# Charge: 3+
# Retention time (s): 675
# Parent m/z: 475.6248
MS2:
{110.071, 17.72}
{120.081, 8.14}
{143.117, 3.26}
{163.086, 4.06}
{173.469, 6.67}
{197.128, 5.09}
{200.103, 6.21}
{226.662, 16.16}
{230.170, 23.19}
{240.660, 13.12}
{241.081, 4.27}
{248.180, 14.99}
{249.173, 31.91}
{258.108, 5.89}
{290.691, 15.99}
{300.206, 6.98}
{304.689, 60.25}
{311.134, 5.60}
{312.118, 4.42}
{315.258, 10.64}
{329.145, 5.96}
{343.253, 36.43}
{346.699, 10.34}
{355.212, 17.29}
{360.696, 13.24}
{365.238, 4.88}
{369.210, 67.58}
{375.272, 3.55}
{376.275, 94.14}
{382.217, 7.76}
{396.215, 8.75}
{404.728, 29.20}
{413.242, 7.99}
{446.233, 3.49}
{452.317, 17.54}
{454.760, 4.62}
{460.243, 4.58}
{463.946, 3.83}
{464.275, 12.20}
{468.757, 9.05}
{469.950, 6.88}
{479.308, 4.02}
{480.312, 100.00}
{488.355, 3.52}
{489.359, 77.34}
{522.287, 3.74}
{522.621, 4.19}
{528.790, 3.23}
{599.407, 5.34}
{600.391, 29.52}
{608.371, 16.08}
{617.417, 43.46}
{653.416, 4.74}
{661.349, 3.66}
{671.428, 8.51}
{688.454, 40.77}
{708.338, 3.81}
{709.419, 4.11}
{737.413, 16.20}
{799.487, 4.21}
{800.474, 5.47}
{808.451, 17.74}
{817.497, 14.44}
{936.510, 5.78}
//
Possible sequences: {"[TMT6plex]-LHQEAQIK[TMT6plex]": "confident, 99%"}
Modified residues: a TMT 6/10/11-plex tag on the N-terminus and a TMT 6/10/11-plex tag on K8
Molecular formula: C58[13C]8H111N15[15N]2O17
Intensity explained: 79%
Cleavages seen: 7 of 7
From protein: Monooxygenase-like protein (CTHT_0060950, G0SF64)
Residues: 283-290
Taxon: Chaetomium thermophilum
Neutral mass: 1423.853 Da
Explained peaks: y1 = 376.275; y2 = 489.359; y3 = 617.417; y4 = 688.454; y5 = 817.497; b1 = 343.253; b2 = 480.312; b2++ = 240.660; b3 = 608.371; b3++ = 304.689; b4 = 737.413; b4++ = 369.210; b5 = 808.451; b5++ = 404.728; b6 = 936.510; b6++ = 468.757; y3-H2O = 599.407; y3-NH3 = 600.391; y4-NH3 = 671.428; y5-H2O = 799.487; y5-NH3 = 800.474; y6-H2O++ = 464.275; b4-NH3++ = 360.696; b5-NH3++ = 396.215; b6-NH3++ = 460.243; a1 = 315.258; a2 = 452.317; a4 = 709.419; p-NH3+++ = 469.950; internal AQ = 200.103; internal QE = 258.108; internal QEA-H2O = 311.134; internal QEA = 329.145; imm H = 110.071; whole tag = 230.170

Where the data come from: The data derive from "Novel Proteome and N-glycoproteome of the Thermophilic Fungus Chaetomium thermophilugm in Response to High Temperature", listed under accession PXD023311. Sample origin: Thermochaetoides thermophila. Sample conditions: strain: CGMCC 3.17990; material: mycelium; medium: CCM medium; time: 3 days growth; temperature: 30, 50 and 55 °C mixed in one TMT set; fraction: 4. Peptides were generated by digestion with trypsin. For these measurements the instrument was Q Exactive Plus and fragmentation was done by HCD.